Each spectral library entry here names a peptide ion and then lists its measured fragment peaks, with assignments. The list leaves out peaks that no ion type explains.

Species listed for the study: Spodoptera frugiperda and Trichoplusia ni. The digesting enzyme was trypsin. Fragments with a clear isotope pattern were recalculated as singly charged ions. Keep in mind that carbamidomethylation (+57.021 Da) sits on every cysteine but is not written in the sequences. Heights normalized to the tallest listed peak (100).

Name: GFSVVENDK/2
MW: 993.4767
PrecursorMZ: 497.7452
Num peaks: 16
120.08 100 Imm-F
129.10 36 y1-H2O
130.09 24 y1-NH3
147.11 24 y1
177.10 85 a2
205.10 23 b2
262.14 11 y2
274.12 18 b3-H2O
292.13 8 b3
359.16 7 y3-NH3
376.18 18 y3
487.21 9 y4-H2O
505.23 17 y4
604.29 39 y5
703.36 8 y6
790.39 19 y7
P(correct): 99%

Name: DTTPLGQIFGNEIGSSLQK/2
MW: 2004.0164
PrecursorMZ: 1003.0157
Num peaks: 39
120.08 15 Imm-F
129.10 24 y1-H2O
130.09 15 y1-NH3
147.11 24 y1
183.15 67 int. PL-CO
186.09 21 int. GQ
199.07 26 b2-H2O
199.11 8 int. TP
201.12 8 int. SL
211.14 39 int. PL
217.08 15 b2
242.15 11 int. QI
257.16 14 y2-H2O
258.14 25 y2-NH3
268.17 28 int. PLG
275.17 23 y2
299.17 20 int. LGQ
300.12 43 b3-H2O
388.26 14 y3
396.22 79 int. PLGQ
397.17 9 b4-H2O
475.29 26 y4
509.31 23 int. PLGQI
562.32 20 y5
619.34 80 y6
656.38 9 int. PLGQIF
695.33 9 b7-H2O
732.42 32 y7
808.42 8 b8-H2O
826.43 11 b8
861.47 16 y8
975.51 14 y9
1032.53 70 y10
1161.58 13 y11-H2O
1179.60 100 y11
1292.68 43 y12
1403.72 11 y13-NH3
1477.76 42 y14
1687.90 38 y16
P(correct): 99%

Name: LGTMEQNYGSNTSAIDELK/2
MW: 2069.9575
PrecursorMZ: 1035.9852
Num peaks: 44
129.10 26 y1-H2O
130.09 17 y1-NH3
131.08 9 int. GT-CO
136.08 12 Imm-Y
147.11 39 y1
159.08 18 int. GT
171.11 14 b2
189.09 11 int. TS
205.10 15 int. TM-CO
233.10 19 int. TM
240.10 14 int. EQ-H2O
243.11 9 int. QN
245.08 20 int. DE
254.15 33 b3-H2O
258.11 12 int. EQ
260.20 48 y2
261.09 31 int. ME
272.16 70 b3
358.16 17 int. IDE
371.23 26 y3-H2O
385.19 10 b4-H2O
389.15 19 int. MEQ
389.24 22 y3
419.16 15 int. GTME
504.27 72 y4
514.23 16 b5-H2O
532.25 11 b5
617.35 35 y5
642.29 14 b6-H2O
660.30 10 b6
688.39 30 y6
757.31 10 b7-NH3
775.42 31 y7
876.48 22 y8
891.40 15 y16-H2O^2
990.50 29 y9
1077.54 24 y10
1116.56 13 y11-H2O
1134.56 100 y11
1297.63 51 y12
1394.64 10 y13-NH3
1411.67 36 y13
1522.71 23 y14-NH3
1668.77 10 y15
P(correct): 99%

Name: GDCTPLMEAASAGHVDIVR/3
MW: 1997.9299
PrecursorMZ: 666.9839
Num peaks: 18
110.07 24 Imm-H
133.04 75 Imm-C(cam)
173.06 42 b2
175.12 51 y1
333.09 33 b3
387.27 38 y3
502.30 23 y4
601.37 24 y5
738.43 31 y6
795.45 78 y7
866.48 54 y8
953.52 100 y9
1024.56 89 y10
1095.59 88 y11
1224.63 74 y12
1355.67 79 y13
1468.75 19 y14
1565.81 37 y15
P(correct): 99%

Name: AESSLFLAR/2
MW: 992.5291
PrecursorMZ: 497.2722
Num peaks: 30
120.08 27 Imm-F
157.13 4 int. LA-CO
158.09 8 y1-NH3
173.09 91 a2
173.13 7 int. SL-CO
175.12 54 y1
185.13 4 int. LA
189.09 4 int. ES-CO
199.07 4 int. ES-H2O
201.09 54 b2
201.12 7 int. SL
217.08 8 int. ES
229.13 7 y2-NH3
233.16 9 int. LF-CO
246.16 12 y2
261.16 9 int. LF
270.11 5 b3-H2O
270.15 12 int. SSL-H2O
288.16 7 int. SSL
342.21 7 y3-NH3
359.24 21 y3
435.23 7 int. SSLF
489.29 4 y4-NH3
506.31 53 y4
619.39 21 y5
706.42 26 y6
775.44 7 y7-H2O
793.46 100 y7
904.49 5 y8-H2O
922.50 4 y8
P(correct): 99%